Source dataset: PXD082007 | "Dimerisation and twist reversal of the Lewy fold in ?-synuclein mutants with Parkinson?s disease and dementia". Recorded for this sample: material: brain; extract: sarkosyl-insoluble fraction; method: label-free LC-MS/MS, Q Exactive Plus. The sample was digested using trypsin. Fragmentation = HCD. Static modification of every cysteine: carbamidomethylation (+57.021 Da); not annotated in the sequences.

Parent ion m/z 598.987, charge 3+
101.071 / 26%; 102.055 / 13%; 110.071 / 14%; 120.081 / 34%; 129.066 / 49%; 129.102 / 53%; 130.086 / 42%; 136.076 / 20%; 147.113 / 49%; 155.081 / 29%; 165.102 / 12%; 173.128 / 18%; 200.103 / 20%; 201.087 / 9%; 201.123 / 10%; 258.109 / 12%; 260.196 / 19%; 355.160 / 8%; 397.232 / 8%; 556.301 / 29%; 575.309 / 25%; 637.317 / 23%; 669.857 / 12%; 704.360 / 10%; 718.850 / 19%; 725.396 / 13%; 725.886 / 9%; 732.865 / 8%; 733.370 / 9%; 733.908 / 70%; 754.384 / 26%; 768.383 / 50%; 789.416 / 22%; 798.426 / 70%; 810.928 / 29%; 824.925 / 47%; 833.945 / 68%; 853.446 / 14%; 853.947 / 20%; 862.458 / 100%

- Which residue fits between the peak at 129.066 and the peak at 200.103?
  The peaks are 71.037 apart, matching alanine (A) with residue mass 71.037.

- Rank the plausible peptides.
  AGAEGFVRVDRDYVLK
ID confidence: 99%

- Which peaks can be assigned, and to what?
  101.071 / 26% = a2; 102.055 / 13% = E immonium; 110.071 / 14% = unassigned; 120.081 / 34% = F immonium; 129.066 / 49% = b2; 129.102 / 53% = y1-H2O; 130.086 / 42% = y1-NH3; 136.076 / 20% = Y immonium; 147.113 / 49% = y1; 155.081 / 29% = unassigned; 165.102 / 12% = unassigned; 173.128 / 18% = unassigned; 200.103 / 20% = b3; 201.087 / 9% = internal AE; 201.123 / 10% = unassigned; 258.109 / 12% = internal GAE; 260.196 / 19% = y2; 355.160 / 8% = unassigned; 397.232 / 8% = y6(2+); 556.301 / 29% = y14(3+); 575.309 / 25% = y15(3+); 637.317 / 23% = b12(2+); 669.857 / 12% = unassigned; 704.360 / 10% = unassigned; 718.850 / 19% = b13(2+); 725.396 / 13% = y12-NH3(2+); 725.886 / 9% = unassigned; 732.865 / 8% = unassigned; 733.370 / 9% = unassigned; 733.908 / 70% = y12(2+); 754.384 / 26% = unassigned; 768.383 / 50% = b14(2+); 789.416 / 22% = unassigned; 798.426 / 70% = y13(2+); 810.928 / 29% = unassigned; 824.925 / 47% = b15(2+); 833.945 / 68% = y14(2+); 853.446 / 14% = y15-H2O(2+); 853.947 / 20% = y15-NH3(2+); 862.458 / 100% = y15(2+)